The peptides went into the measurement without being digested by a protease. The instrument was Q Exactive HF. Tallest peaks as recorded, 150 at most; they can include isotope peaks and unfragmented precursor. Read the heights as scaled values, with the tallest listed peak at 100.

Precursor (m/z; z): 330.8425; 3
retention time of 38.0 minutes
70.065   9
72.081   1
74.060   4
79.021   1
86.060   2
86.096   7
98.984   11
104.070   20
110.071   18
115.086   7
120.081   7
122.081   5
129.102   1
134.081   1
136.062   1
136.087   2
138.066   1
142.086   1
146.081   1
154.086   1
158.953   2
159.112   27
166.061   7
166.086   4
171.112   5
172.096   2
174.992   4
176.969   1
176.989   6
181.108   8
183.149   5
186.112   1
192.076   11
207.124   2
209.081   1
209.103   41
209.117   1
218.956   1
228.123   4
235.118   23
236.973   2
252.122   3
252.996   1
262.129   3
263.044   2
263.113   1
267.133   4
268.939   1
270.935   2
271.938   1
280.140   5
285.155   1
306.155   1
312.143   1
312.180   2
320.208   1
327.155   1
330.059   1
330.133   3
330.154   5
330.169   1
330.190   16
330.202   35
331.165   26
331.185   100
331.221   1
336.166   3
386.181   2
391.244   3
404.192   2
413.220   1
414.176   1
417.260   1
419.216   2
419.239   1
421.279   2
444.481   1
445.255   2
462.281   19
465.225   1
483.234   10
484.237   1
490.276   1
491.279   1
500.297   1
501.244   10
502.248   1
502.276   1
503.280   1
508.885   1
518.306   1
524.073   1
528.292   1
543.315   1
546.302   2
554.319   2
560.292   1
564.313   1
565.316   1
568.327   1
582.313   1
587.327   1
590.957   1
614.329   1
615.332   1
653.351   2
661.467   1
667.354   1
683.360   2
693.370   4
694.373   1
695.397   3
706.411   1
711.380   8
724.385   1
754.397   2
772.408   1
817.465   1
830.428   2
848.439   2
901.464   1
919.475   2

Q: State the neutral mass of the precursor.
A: 989.506 Da, the result of (m/z minus 1.00728) times 3.

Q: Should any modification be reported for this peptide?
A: No modifications to list.

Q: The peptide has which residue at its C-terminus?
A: F = phenylalanine.

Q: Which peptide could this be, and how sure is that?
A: AAHPLPHTF, secure, 99%

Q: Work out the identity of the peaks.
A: immonium P (70.065); immonium T (74.060); immonium L/I (86.096); immonium H (110.071); a2 (115.086); immonium F (120.081); y1 (166.086); b3-H2O (262.129); y2 (267.133); b3 (280.140); int. AHP (306.155); int. PHT (336.166); y3-H2O (386.181); y3 (404.192); b8^2+ (413.220); int. AHPL (419.239); int. HPLP (445.255); a5 (462.281); y4-H2O (483.234); y4-H2O isotope (484.237); b5 (490.276); b5 isotope (491.279); y4 (501.244); y4 isotope (502.248); int. PLPHT (546.302); b6 (587.327); y5 (614.329); y5 isotope (615.332); y6-H2O (693.370); y6-H2O isotope (694.373); y6 (711.380); b7 (724.385); y7-H2O (830.428); y7 (848.439); y8-H2O (901.464); y8 (919.475)

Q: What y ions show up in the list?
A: y1, y2, y3, y4, y5, y6, y7 and y8.

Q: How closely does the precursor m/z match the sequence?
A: Taking 330.8434 as the calculated m/z, the error equals -2.6 ppm.